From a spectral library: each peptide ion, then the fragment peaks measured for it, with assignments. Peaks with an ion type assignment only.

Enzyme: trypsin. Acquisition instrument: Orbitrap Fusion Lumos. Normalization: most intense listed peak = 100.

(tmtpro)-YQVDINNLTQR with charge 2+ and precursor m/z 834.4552
175.119 22 [y1]
286.151 8 [y2-NH3]
305.214 20 [intact tag]
387.198 11 [y3-NH3]
440.282 17 [a1]
468.277 40 [b1]
517.309 11 [y4]
596.337 25 [b2]
614.324 10 [y5-NH3]
631.348 7 [y5]
667.407 4 [a3]
695.403 15 [b3]
745.394 11 [y6]
810.432 49 [b4]
825.453 13 [precursor-H2O++]
825.943 23 [precursor-NH3++]
858.478 100 [y7]
923.519 9 [b5]
973.505 16 [y8]
1037.558 9 [b6]
1072.574 16 [y9]
1151.606 8 [b7]
1182.611 4 [y10-H2O]
1183.612 5 [y10-NH3]
1200.630 34 [y10]
Posterior probability: 99%

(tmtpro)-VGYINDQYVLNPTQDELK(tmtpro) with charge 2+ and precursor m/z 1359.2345
305.214 19 [intact tag]
376.287 24 [a1]
404.282 50 [b1]
451.319 57 [y1]
461.305 24 [b2]
564.402 25 [y2]
596.370 14 [a3]
624.366 47 [b3]
675.434 9 [y3-H2O]
693.443 36 [y3]
709.458 7 [a4]
737.451 22 [b4]
808.473 24 [y4]
851.492 15 [b5]
936.531 18 [y5]
966.518 41 [b6]
1037.581 8 [y6]
1094.573 35 [b7]
1116.629 7 [y7-H2O]
1134.631 100 [y7]
1229.647 7 [a8]
1248.672 34 [y8]
1257.639 39 [b8]
1356.710 35 [b9]
1361.760 24 [y9]
1469.803 15 [b10]
1470.798 22 [b10 iso1]
1583.835 15 [b11]
1584.842 23 [b11 iso1]
1623.901 7 [y11]
Posterior probability: 99%

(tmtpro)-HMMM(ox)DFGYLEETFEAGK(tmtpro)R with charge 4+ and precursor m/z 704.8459
120.081 33 [imm. F]
136.075 18 [imm. Y]
221.640 9 [b1++]
263.069 11 [M(ox)D internal]
287.160 41 [b2++]
305.214 13 [intact tag]
352.681 26 [b3++]
368.243 10 [y4++]
414.279 14 [a1]
426.198 29 [b4++]
442.273 97 [b1]
483.711 100 [b5++]
556.821 18 [y7++]
573.313 51 [b2]
585.756 35 [b7++]
621.343 24 [y8++]
676.861 6 [y9-H2O++]
685.864 58 [y9++]
735.476 10 [y4]
742.406 53 [y10++]
823.938 27 [y11++]
852.449 65 [y12++]
902.417 8 [b5-CH4SO]
925.981 15 [y13++]
926.481 25 [y13++ iso1]
983.496 14 [y14++]
1057.021 5 [y15++]
1112.632 5 [y7]
Posterior probability: 95%

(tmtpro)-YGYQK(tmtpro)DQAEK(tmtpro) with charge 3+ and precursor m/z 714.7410
305.215 58 [intact tag]
440.285 26 [a1]
451.321 98 [y1]
468.279 68 [b1]
525.303 29 [b2]
580.365 64 [y2]
624.867 15 [b5++]
651.401 70 [y3]
660.369 22 [a3]
663.902 20 [y6++]
682.380 100 [b6++]
688.365 34 [b3]
708.736 26 [precursor-H2O+++]
746.408 37 [b7++]
762.433 35 [y4-NH3]
779.460 84 [y4]
809.458 20 [y8++]
816.423 38 [b4]
837.970 66 [y9++]
846.451 47 [b9++]
894.489 45 [y5]
1363.753 23 [b6]
Posterior probability: 99%